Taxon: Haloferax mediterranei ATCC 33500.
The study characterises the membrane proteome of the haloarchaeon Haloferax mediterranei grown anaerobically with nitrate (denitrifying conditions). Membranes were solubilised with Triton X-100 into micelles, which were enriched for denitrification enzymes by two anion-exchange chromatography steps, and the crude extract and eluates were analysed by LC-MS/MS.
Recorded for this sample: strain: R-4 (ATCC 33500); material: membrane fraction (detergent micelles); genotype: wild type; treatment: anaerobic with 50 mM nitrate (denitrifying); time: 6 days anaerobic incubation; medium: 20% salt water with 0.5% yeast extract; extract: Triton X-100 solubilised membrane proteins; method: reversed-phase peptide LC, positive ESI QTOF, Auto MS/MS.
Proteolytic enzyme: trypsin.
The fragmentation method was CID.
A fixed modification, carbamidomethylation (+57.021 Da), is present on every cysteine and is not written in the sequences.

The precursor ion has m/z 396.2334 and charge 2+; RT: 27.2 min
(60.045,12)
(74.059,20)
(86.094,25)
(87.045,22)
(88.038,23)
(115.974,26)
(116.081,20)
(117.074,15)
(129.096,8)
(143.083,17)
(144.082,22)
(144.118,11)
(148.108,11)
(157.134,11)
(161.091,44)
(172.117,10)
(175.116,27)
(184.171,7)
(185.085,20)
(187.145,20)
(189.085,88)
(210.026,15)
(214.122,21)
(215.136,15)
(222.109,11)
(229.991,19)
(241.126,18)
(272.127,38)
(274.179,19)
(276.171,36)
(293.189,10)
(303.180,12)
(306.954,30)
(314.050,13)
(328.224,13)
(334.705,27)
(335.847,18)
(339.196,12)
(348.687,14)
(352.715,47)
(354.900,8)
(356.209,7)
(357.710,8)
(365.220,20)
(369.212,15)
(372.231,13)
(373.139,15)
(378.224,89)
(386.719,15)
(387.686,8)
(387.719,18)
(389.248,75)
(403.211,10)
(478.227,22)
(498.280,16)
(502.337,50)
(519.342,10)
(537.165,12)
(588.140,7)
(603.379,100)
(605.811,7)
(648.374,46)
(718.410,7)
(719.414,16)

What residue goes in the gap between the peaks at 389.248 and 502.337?
The gap comes to 113.089. The residue that fits is leucine or isoleucine (L/I), residue mass 113.084.

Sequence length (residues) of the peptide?
It has 7 residues.

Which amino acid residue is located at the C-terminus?
R, arginine.

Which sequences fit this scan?
1. STTLLTR: 99%

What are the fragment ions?
60.045 a1
74.059 immonium T
86.094 immonium L/I
161.091 a2
175.116 y1
187.145 int(TL-CO)
189.085 b2
215.136 int(TL)
272.127 b3-H2O
276.171 y2
293.189 y5-H2O++
328.224 int(TLL)
352.715 y6++
372.231 y3-NH3
387.719 p-NH3++
389.248 y3
403.211 b4
498.280 b5-H2O
502.337 y4
603.379 y5

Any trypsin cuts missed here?
Missed cleavages: none.

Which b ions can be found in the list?
b2 and b4.